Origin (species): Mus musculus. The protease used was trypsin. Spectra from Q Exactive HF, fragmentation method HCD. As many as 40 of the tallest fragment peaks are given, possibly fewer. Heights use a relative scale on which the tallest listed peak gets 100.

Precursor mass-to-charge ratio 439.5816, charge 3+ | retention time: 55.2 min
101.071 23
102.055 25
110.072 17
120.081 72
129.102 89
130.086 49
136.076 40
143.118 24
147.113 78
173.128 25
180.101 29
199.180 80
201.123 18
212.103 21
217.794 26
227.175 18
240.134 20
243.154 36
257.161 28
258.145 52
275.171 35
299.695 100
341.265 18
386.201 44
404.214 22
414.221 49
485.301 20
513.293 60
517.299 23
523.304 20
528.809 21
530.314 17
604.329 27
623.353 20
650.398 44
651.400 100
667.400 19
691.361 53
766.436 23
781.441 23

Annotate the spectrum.
147.113: y1 +K
275.171: y2 +Q
404.214: y3 +E
517.299: y4 +I
604.329: y5 +S
691.361: y6 +S
530.314: y9(2+) +RVI
623.353: y10(2+) +W
414.221: b3 +AWR
513.293: b4 +V
129.102: y1-H2O
130.086: y1-NH3
257.161: y2-H2O
258.145: y2-NH3
386.201: y3-H2O
485.301: a4
101.071: immonium Q
102.055: immonium E

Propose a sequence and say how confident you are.
AWRVISSIEQK - strong, 85%; alternatively AWRVLSSIEQK - very weak, 15%